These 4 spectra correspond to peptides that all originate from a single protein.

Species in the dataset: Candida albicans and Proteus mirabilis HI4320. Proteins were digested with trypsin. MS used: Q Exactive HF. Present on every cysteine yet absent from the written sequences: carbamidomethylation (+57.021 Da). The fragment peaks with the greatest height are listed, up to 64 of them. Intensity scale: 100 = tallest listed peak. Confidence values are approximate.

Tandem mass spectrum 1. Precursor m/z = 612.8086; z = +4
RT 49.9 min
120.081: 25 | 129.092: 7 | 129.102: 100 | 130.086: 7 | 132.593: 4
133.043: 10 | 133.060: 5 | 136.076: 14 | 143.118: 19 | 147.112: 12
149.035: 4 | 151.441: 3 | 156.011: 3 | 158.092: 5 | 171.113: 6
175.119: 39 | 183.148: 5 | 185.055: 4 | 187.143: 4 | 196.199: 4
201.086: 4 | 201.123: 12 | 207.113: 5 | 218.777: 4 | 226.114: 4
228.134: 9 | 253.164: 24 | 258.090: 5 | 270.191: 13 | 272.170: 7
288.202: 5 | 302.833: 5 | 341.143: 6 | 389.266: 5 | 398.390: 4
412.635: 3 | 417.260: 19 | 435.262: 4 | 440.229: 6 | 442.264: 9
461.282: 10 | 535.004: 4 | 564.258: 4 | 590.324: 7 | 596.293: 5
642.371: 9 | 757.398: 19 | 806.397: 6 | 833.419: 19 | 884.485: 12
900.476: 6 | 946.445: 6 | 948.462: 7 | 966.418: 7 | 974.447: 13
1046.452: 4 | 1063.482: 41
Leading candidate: IRFPQDCGIGIKPCSEEGTKR
Assignment confidence: 0.99
Ion assignments:
ion	m/z
y1	175.12
y4	461.28
y5	590.32
y7	806.40
y8	966.42
y9	1063.48
y10++	596.29
b2	270.19
b3	417.26
b5	642.37
b6	757.40
b8	974.45
y1-NH3	158.09
y9-NH3	1046.45
b2-NH3	253.16
a3	389.27
internal GI-CO	143.12
internal GI	171.11
internal GIG	228.13
internal PC	258.09
internal PQD	341.14
imm(F)	120.08
imm(C(cam))	133.04

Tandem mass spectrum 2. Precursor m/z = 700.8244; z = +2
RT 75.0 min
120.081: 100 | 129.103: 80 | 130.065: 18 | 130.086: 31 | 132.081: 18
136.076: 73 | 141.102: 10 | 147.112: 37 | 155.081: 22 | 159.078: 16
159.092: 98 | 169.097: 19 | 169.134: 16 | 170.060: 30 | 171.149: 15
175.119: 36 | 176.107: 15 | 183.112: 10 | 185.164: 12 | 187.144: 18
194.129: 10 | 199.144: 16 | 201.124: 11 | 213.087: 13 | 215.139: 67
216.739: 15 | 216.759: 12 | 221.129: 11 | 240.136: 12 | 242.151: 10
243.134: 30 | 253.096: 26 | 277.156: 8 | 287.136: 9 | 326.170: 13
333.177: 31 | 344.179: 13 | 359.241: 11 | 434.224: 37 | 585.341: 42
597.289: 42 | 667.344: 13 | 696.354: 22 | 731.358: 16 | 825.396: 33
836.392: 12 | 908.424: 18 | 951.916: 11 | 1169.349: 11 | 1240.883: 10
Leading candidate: IEWM[+15.9949]EVYTGEK
Assignment confidence: 0.99
Ion assignments:
ion	m/z
y1	147.11
y3	333.18
y4	434.22
y5	597.29
y6	696.35
y7	825.40
b2	243.13
y1-H2O	129.10
y1-NH3	130.09
a2	215.14
imm(Y)	136.08
imm(W)	159.09

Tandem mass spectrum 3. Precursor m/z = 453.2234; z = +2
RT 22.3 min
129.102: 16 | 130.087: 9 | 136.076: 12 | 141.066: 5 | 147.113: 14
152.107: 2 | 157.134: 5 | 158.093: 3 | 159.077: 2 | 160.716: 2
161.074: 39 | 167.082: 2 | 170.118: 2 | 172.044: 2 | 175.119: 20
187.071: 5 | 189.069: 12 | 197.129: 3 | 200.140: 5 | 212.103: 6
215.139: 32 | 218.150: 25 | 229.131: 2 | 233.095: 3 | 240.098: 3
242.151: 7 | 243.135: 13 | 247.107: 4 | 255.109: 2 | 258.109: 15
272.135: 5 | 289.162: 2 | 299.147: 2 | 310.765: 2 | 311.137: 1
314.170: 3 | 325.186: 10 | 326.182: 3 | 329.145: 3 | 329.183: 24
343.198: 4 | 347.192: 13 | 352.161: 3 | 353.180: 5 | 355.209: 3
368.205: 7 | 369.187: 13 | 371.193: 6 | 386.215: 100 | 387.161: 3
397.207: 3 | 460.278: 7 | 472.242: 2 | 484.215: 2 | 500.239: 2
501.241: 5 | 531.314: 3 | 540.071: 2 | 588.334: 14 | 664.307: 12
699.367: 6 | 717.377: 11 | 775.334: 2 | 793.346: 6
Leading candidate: GMEGAIEAK
Assignment confidence: 0.99
Ion assignments:
ion	m/z
y1	147.11
y2	218.15
y3	347.19
y4	460.28
y5	531.31
y6	588.33
y7	717.38
b2	189.07
y1-H2O	129.10
y1-NH3	130.09
y2-H2O	200.14
y3-H2O	329.18
y7-H2O	699.37
a2	161.07
internal EGA-H2O	240.10
internal GAI	242.15
internal EGA	258.11
internal AIE	314.17
internal EGAI	371.19

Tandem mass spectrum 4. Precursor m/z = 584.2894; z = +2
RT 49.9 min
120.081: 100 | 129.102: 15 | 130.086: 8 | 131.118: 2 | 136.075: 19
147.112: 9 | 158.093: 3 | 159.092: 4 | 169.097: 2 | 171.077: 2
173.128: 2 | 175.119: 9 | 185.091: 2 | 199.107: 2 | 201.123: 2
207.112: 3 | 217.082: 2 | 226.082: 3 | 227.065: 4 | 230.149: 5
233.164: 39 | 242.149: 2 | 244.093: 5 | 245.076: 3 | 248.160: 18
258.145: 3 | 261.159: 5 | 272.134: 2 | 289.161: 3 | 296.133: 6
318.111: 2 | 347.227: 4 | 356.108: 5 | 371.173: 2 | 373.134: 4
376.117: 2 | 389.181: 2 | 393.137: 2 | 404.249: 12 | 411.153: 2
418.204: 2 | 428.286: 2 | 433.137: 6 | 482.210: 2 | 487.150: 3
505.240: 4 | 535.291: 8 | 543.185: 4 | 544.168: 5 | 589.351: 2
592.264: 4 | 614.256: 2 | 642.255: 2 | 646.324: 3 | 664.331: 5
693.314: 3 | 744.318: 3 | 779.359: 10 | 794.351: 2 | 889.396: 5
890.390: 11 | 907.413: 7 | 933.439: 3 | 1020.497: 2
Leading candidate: FLQDEMGVTK
Assignment confidence: 0.99
Ion assignments:
ion	m/z
y1	147.11
y2	248.16
y3	347.23
y4	404.25
y5	535.29
y6	664.33
y7	779.36
y8	907.41
y9	1020.50
b2	261.16
y1-H2O	129.10
y1-NH3	130.09
y2-H2O	230.15
y6-H2O	646.32
y8-NH3	890.39
a2	233.16
internal VT-CO	173.13
internal VT	201.12
internal DE-CO	217.08
internal DE-H2O	227.07
internal LQ	242.15
internal QD	244.09
internal DE	245.08
internal GVT	258.15
internal EMG	318.11
internal QDE	373.13
internal DEM	376.12
internal MGVT	389.18
internal DEMG	433.14
imm(F)	120.08

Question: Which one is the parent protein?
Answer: Isocitrate dehydrogenase [NADP] (icd, B4EVG5, Proteus mirabilis).

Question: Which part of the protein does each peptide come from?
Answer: IEWMEVYTGEK (64-74), FLQDEMGVTK (179-188), IRFPQDCGIGIKPCSEEGTKR (189-209), GMEGAIEAK (380-388).

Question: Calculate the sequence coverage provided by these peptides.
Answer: The peptides cover 51 of the 417 residues, i.e. 12%.